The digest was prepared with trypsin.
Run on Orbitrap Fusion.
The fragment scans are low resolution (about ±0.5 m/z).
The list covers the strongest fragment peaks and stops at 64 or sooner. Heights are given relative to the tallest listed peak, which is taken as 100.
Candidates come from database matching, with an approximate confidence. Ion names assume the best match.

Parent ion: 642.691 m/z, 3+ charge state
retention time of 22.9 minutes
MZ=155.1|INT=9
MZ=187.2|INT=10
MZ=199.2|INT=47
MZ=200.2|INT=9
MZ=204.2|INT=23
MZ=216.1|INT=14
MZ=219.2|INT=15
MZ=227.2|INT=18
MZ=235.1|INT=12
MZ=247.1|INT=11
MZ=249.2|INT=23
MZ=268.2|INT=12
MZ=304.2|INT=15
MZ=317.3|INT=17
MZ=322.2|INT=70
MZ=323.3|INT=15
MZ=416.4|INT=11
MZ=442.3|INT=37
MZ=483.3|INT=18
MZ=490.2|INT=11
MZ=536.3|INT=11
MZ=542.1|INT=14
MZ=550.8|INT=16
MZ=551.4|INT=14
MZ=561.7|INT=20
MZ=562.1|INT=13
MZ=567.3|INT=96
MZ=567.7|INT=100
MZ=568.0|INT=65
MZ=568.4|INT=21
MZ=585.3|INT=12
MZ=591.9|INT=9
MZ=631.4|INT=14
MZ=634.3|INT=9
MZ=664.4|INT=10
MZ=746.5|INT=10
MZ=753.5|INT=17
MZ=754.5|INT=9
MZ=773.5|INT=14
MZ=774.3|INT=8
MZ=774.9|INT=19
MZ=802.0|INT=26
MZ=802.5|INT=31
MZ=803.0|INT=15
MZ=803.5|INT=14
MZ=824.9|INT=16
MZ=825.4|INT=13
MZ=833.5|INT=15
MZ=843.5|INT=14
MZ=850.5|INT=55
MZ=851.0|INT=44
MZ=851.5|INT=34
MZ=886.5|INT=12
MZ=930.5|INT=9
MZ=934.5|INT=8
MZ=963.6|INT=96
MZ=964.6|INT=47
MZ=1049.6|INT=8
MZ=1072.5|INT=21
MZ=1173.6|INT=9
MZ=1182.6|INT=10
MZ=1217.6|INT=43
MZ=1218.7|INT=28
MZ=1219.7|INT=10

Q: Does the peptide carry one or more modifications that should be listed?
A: No modification to report.

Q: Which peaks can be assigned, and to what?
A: 204.2: y2+; 317.3: y3+; 416.4: y4+; 631.4: y6+; 746.5: y7+; 833.5: y8+; 934.5: y9+; 1049.6: y10+; 1217.6: y12+; 773.5: y15++; 802.0: y16++; 850.5: y17++; 567.7: y17+++; 227.2: b2+; 187.2: y2-NH3+; 199.2: a2+; 1218.7: y12+ isotope

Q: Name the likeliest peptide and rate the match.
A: LLPGLSKPADTSDSQVLGK, probability 99%

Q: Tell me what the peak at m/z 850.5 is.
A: mz=850.5; ion=y17++; description=the last 17 residues (PGLSKPADTSDSQVLGK), charge 2+

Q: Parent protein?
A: Tyrosine--tRNA ligase (Nmar_1751, A9A2X0), residues 210 to 228.

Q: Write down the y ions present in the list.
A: y2, y3, y4, y6, y7, y8, y9, y10, y12, y15, y16 and y17.